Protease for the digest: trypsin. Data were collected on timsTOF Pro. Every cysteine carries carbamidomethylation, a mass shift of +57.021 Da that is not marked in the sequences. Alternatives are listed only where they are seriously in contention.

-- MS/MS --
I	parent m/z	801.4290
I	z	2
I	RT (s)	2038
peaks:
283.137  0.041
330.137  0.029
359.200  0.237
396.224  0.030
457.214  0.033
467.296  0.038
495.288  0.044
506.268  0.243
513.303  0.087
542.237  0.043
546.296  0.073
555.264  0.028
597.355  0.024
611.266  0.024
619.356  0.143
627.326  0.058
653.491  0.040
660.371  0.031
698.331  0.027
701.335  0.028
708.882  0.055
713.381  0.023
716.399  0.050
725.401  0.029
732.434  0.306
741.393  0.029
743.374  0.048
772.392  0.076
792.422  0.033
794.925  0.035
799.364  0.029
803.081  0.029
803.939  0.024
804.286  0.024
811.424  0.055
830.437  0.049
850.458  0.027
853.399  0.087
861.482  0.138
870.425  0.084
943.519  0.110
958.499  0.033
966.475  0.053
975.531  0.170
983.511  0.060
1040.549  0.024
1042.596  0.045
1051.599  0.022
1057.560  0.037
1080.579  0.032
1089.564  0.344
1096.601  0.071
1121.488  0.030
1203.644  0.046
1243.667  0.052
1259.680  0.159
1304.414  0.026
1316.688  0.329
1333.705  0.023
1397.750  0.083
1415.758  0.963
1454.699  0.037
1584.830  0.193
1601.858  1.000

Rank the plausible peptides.
1. SVVGGLNNELIFSPR	99%

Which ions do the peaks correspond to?
1601.858 -> precursor; 1415.758 -> y13; 1089.564 -> y9; 1316.688 -> y12; 732.434 -> y6; 506.268 -> y4; 359.200 -> y3; 975.531 -> y8; 1259.680 -> y11; 619.356 -> y5; 861.482 -> y7; 513.303 -> b6; 853.399 -> b9-NH3; 870.425 -> b9; 1397.750 -> y13-H2O; 1096.601 -> b11; 983.511 -> b10; 966.475 -> b10-NH3; 1243.667 -> b12; 495.288 -> b6-H2O; 792.422 -> precursor-H2O^2; 958.499 -> y8-NH3; 741.393 -> b8

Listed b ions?
b6, b8, b9, b10, b11 and b12.

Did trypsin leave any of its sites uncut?
Missed cleavages: none.

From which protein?
aspartyl aminopeptidase (PDIGIT_LOCUS10886, A0A9W4UKC7), residues 285 to 299.

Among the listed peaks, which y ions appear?
y3, y4, y5, y6, y7, y8, y9, y11, y12 and y13.